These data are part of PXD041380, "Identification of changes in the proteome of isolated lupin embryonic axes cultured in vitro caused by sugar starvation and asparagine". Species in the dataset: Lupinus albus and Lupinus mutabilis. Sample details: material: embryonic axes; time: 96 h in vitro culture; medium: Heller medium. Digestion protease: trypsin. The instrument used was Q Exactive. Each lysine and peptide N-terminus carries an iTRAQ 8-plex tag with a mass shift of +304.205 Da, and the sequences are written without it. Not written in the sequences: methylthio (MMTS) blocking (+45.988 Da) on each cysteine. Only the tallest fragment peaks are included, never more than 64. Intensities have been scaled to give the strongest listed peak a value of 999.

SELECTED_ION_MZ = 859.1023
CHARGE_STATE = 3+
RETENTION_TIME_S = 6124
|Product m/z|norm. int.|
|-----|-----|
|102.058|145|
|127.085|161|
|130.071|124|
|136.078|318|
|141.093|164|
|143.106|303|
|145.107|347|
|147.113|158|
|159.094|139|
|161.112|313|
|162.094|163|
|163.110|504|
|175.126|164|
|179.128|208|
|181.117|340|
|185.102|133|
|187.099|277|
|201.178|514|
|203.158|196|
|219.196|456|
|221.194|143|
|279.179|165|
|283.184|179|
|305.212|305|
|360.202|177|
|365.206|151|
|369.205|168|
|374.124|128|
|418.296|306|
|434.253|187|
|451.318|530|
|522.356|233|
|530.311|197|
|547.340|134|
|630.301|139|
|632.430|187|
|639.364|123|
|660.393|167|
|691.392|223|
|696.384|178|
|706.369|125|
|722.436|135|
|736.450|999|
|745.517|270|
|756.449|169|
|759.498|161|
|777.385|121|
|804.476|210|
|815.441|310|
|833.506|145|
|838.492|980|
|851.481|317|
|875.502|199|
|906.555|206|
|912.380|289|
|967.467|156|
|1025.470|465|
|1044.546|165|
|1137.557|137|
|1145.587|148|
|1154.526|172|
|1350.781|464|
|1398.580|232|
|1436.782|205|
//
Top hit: GTNECGIEDDITAGLPSTK
Probability: 90%
Next best: none found
Modified residues: only the fixed ones; Chemical formula: C93[13C]14H179N27[15N]2O39S2; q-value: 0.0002; Stretches of unproven order: G1-E4, C5-G6, E8-A13, G14-L15, P16-T18
Assignments:
- cleaved tag, 305.212
- y1+, 451.318
- b4+, 706.369
- y4+, 736.450
- y6+, 906.555
- b6+, 912.380
- b7+, 1025.470